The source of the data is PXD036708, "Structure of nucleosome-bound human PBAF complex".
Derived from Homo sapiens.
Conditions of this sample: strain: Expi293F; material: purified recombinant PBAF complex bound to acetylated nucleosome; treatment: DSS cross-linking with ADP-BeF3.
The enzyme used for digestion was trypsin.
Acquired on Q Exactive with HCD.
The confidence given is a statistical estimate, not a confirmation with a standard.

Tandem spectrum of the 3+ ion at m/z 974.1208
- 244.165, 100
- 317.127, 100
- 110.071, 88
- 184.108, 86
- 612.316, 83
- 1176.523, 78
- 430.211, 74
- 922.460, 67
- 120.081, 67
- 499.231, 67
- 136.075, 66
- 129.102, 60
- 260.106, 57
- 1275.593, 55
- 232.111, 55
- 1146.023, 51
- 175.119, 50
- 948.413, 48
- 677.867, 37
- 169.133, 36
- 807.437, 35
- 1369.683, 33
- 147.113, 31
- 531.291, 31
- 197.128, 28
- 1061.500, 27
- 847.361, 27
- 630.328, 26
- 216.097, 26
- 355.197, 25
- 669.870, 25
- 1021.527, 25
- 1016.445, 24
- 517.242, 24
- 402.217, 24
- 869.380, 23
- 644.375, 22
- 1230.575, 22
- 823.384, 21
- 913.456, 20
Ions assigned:
  147.113 y1+ +K
  244.165 y2+ +P
  847.361 y7+
  948.413 y8+ +T
  1061.500 y9+ +L
  1176.523 y10+ +D
  1275.593 y11+ +V
  1146.023 y20++
  260.106 b2+ +[Carbamidomethyl]-AM
  317.127 b3+ +G
  430.211 b4+ +I
  517.242 b5+ +S
  630.328 b6+ +I
  129.102 y1-H2O+
  355.197 y3-H2O+
  499.231 b5-H2O+
  612.316 b6-H2O+
  232.111 a2+
  402.217 a4+
  169.133 PV-CO internal
  197.128 PV internal
  120.081 Imm-F
Top hit: [Carbamidomethyl]-AMGISIPSPVMENNFVDLTEDTEEPK
Est. probability: 35%
Close rivals: other (confidence 65%)
Precursor neutral mass: 2919.341 Da